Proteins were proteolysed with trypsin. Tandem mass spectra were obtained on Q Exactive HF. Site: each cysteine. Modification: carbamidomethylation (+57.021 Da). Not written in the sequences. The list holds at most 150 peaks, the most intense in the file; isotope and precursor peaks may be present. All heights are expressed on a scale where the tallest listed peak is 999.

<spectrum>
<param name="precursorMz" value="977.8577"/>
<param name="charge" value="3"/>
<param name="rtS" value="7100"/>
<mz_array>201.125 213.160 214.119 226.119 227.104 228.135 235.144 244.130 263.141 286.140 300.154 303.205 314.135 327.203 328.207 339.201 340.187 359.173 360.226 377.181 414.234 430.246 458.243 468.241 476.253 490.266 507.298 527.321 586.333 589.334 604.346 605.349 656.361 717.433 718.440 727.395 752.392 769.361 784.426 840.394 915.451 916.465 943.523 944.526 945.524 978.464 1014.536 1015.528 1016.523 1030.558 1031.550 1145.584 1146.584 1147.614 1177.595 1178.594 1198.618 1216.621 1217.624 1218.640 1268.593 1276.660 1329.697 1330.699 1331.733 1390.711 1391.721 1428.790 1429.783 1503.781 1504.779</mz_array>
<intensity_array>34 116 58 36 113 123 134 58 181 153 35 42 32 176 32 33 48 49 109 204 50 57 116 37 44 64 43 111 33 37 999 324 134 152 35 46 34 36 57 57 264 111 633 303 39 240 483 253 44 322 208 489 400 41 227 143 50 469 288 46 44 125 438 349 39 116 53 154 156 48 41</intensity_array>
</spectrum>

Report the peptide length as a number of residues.
The peptide has 28 residues.

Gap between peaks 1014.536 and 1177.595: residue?
Observed 163.059, residue mass 163.063, matched to tyrosine (Y).

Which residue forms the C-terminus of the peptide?
K = lysine.

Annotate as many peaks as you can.
mz,ion
303.205,y(3)
360.226,y(4)
507.298,y(5)
604.346,y(6)
717.433,y(7)
943.523,y(9)
1030.558,y(10)
1145.584,y(11)
1216.621,y(12)
1329.697,y(13)
1428.790,y(14)
286.140,b(3)
414.234,b(4)
527.321,b(5)
656.361,b(6)
727.395,b(7)
784.426,b(8)
915.451,b(9)
458.243,b(9)++
1014.536,b(10)
1177.595,b(11)
1276.660,b(12)
1390.711,b(13)
1503.781,b(14)
752.392,b(14)++
490.266,y(5)-NH3
1198.618,y(12)-H2O
213.160,internal LV
214.119,internal VN
227.104,internal PE
228.135,internal NL
235.144,internal VY-CO
244.130,internal DK
263.141,internal VY
300.154,internal LAD
314.135,internal SPE
327.203,internal VNL
340.187,internal PEL
359.173,internal AGMV
377.181,internal YVN
476.253,internal VYVN
328.207,internal VNL 13C
605.349,y(6) 13C
718.440,y(7) 13C
944.526,y(9) 13C
945.524,y(9) 13C2
1146.584,y(11) 13C
1178.594,b(11) 13C
1217.624,y(12) 13C
1330.699,y(13) 13C
1391.721,b(13) 13C
1429.783,y(14) 13C
1504.779,b(14) 13C

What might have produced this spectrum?
- VADKIEAGMVYVNLVLADSPELPFGGVK	99%

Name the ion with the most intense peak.
The peak at m/z 604.346 belongs to y(6), i.e. the last 6 residues (PFGGVK), charge 1+.

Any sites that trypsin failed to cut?
1 found, after K4.

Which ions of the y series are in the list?
y3, y4, y5, y6, y7, y9, y10, y11, y12, y13 and y14.

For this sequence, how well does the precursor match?
Error +1.7 ppm vs. calculated m/z 977.8561.